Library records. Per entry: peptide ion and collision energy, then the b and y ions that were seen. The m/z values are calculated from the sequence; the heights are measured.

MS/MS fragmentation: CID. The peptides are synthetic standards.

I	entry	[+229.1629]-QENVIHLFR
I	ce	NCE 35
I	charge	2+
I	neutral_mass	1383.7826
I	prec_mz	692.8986
mz;abundance;label
1210.678;32;b8
1063.610;16;b7
1027.568;36;y8
950.526;27;b6
898.526;48;y7
813.467;94;b5
784.483;12;y6
700.383;42;b4
685.414;21;y5
605.843;20;b8(2+)
601.314;27;b3
572.330;27;y4
532.309;48;b7(2+)
514.288;8;y8(2+)
487.271;28;b2
475.766;100;b6(2+)
435.271;11;y3
358.229;17;b1
343.211;2;y5(2+)
322.187;8;y2
//

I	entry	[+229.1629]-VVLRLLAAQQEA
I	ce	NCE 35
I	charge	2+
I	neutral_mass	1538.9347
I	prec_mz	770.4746
mz;abundance;label
1321.852;4;b10
1211.711;17;y11
1193.793;17;b9
1112.642;8;y10
1065.735;17;b8
999.558;6;y9
994.697;18;b7
923.660;23;b6
843.457;1;y8
810.576;4;b5
730.373;6;y7
725.951;100;b11(2+)
697.492;9;b4
661.430;41;b10(2+)
617.289;3;y6
606.359;11;y11(2+)
597.400;15;b9(2+)
556.825;3;y10(2+)
546.252;2;y5
541.391;7;b3
533.371;7;b8(2+)
500.283;1;y9(2+)
497.852;6;b7(2+)
475.215;2;y4
462.334;3;b6(2+)
428.307;7;b2
347.156;3;y3
329.239;13;b1
//

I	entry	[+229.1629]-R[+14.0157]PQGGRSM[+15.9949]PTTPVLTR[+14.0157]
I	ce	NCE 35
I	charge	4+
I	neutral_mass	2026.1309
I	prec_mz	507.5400
mz;abundance;label
700.435;1;y6
625.398;1;b3
613.835;2;b9(2+)
599.388;5;y5
579.993;1;b14(3+)
542.298;1;b13(3+)
497.340;3;b2
491.791;100;b7(2+)
476.924;1;b11(3+)
300.197;2;y5(2+)
//

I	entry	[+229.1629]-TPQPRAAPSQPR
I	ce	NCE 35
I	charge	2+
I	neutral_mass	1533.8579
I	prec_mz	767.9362
mz;abundance;label
1360.753;36;b11
1263.701;60;b10
1204.655;16;y11
1135.642;8;b9
1107.602;4;y10
1048.610;20;b8
979.543;20;y9
951.557;20;b7
880.520;12;b6
809.483;24;b5
726.389;64;y7
680.880;68;b11(2+)
655.352;28;y6
653.382;8;b4
632.354;76;b10(2+)
602.831;100;y11(2+)
584.315;32;y5
568.325;12;b9(2+)
556.329;52;b3
490.275;20;y9(2+)
487.262;4;y4
476.282;16;b7(2+)
400.230;4;y3
331.218;80;b1
272.172;20;y2
//

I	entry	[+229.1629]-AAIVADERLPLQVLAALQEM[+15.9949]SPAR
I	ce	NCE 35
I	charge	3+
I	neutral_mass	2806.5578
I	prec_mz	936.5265
mz;abundance;label
1317.230;3;b23(2+)
1254.186;8;y23(2+)
1218.668;3;y22(2+)
1202.620;3;y11
1162.126;8;y21(2+)
1116.152;8;b19(2+)
1112.591;5;y20(2+)
1089.536;3;y10
1019.559;100;y18(2+)
1018.499;3;y9
987.601;62;b17(2+)
955.038;5;y17(2+)
947.461;3;y8
899.504;3;b7
895.541;8;b15(2+)
860.022;5;b14(2+)
834.377;3;y7
803.480;5;b13(2+)
771.919;21;y14(2+)
770.461;64;b6
753.946;3;b12(2+)
655.434;3;b5
584.397;8;b4
577.276;3;y5
528.306;3;b8(2+)
485.328;8;b3
372.244;5;b2
//

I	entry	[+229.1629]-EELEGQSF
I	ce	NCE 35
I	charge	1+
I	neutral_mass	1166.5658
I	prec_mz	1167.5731
mz;abundance;label
1002.494;49;b7
915.462;100;b6
787.404;29;b5
730.382;73;b4
601.339;32;b3
488.255;37;b2
359.213;8;b1
//

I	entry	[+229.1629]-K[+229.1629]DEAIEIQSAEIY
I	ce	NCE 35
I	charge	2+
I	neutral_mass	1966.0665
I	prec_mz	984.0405
mz;abundance;label
1543.873;1;b10
1385.804;8;b8
1257.745;22;b7
1144.661;19;b6
1015.619;18;b5
952.462;10;y8
902.535;11;b4
831.498;7;b3
823.420;38;y7
772.440;67;b10(2+)
736.922;56;b9(2+)
710.336;3;y6
702.455;32;b2
693.406;100;b8(2+)
629.376;39;b7(2+)
587.428;5;b1
572.834;47;b6(2+)
495.245;4;y4
//

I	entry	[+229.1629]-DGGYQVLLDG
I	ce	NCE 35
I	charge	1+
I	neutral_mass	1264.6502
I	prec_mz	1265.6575
mz;abundance;label
1190.625;100;b9
1075.599;42;b8
962.514;63;b7
849.430;52;b6
750.362;43;b5
622.303;10;b4
459.240;3;b3
//

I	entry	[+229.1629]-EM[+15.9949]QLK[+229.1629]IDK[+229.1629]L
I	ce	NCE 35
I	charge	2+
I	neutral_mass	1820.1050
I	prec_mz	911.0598
mz;abundance;label
1462.907;4;y8
1332.760;60;b7
1315.871;4;y7
1217.733;4;b6
1187.813;5;y6
1104.649;8;b5
1074.729;9;y5
845.512;33;b8(2+)
747.391;9;b4
731.957;12;y8(2+)
717.471;14;y4
666.883;51;b7(2+)
658.439;2;y7(2+)
634.307;30;b3
609.370;2;b6(2+)
604.387;16;y3
594.410;2;y6(2+)
552.828;2;b5(2+)
537.868;3;y5(2+)
506.248;2;b2
489.360;100;y2
359.213;3;b1
//